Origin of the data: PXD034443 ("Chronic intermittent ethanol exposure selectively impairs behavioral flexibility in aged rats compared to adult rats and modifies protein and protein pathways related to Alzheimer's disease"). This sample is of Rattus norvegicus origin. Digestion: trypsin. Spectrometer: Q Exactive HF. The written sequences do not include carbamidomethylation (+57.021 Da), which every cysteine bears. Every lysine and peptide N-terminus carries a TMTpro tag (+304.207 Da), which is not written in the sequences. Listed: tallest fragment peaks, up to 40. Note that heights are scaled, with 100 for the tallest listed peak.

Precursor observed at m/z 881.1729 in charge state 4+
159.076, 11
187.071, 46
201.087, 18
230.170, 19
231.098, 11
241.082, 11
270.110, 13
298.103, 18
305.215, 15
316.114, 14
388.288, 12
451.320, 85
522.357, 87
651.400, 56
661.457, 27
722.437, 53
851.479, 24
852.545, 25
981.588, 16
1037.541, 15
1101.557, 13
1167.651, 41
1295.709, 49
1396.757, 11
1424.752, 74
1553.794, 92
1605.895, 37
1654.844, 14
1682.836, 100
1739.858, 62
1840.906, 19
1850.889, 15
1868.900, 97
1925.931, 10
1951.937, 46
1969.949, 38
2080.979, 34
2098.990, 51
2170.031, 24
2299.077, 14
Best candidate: KDEGEQEEEGETEAEGEGEEAEAK (confidence 99%)
Backbone bonds with an ion: 19 of 23; Source protein: Neurofilament medium polypeptide (Nefm, P12839); Species: Rattus norvegicus; Precursor neutral mass: 3520.662 Da; Specificity: one end was not made by the enzyme; Order not shown by the fragments: K1-D2, G4-E5, G16-E17, G18-E19
Fragment annotation: internal EG-CO (159.076), internal EG (187.071), internal EA (201.087), internal ET (231.098), internal EGE-H2O (298.103), tag ion (305.215), internal EGE (316.114), y1 (451.320), y2 (522.357), y3 (651.400), y4 (722.437), y5 (851.479), b2 (852.545), b3 (981.588), y7 (1037.541), b5 (1167.651), b6 (1295.709), a7 (1396.757), b7 (1424.752), b8 (1553.794), a9 (1654.844), b9 (1682.836), b10 (1739.858), a11 (1840.906), b11-H2O (1850.889), b11 (1868.900), b12-H2O (1951.937), b12 (1969.949), b13-H2O (2080.979), b13 (2098.990), b14 (2170.031), b15 (2299.077)